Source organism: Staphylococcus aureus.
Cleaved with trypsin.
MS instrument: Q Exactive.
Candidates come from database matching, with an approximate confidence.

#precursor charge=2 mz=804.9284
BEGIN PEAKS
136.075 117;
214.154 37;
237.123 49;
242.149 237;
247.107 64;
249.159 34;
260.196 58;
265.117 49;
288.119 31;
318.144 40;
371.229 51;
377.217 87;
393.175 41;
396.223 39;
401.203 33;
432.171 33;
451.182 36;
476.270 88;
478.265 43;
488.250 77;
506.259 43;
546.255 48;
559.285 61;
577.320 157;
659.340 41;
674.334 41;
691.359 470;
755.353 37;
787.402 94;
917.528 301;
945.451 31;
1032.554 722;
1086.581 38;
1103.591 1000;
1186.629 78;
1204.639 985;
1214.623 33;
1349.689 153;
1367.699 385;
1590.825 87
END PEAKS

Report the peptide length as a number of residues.
Peptide length = 15 residues.

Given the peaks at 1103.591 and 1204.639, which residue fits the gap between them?
The spacing of 101.048 matches threonine (T), whose residue mass is 101.048.

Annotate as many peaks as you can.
{"1103.59": "y10", "1204.64": "y11", "691.36": "y6", "1367.70": "y12", "917.53": "y8", "242.15": "b3", "577.32": "y5", "1349.69": "y12-H2O", "136.08": "imm Y", "787.40": "b8-H2O", "476.27": "y4", "1186.63": "y11-H2O", "488.25": "b5-H2O", "247.11": "internal-YT-H2O", "559.29": "b6-H2O", "260.20": "y2", "371.23": "y3-H2O", "237.12": "internal-YT-CO", "265.12": "internal-YT", "478.27": "a5", "506.26": "b5", "674.33": "y6-NH3", "214.15": "a3", "451.18": "internal-YTAD", "432.17": "internal-NTSE", "401.20": "internal-TADL", "288.12": "internal-TAD"}

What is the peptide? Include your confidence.
* AGIYTADLINTSEIK | 99%

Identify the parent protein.
MAP domain-containing protein (GZ130_12980, A0ABD6JJ91), residues 124 to 138 (shared; other genes: 8).

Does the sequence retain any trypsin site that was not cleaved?
None.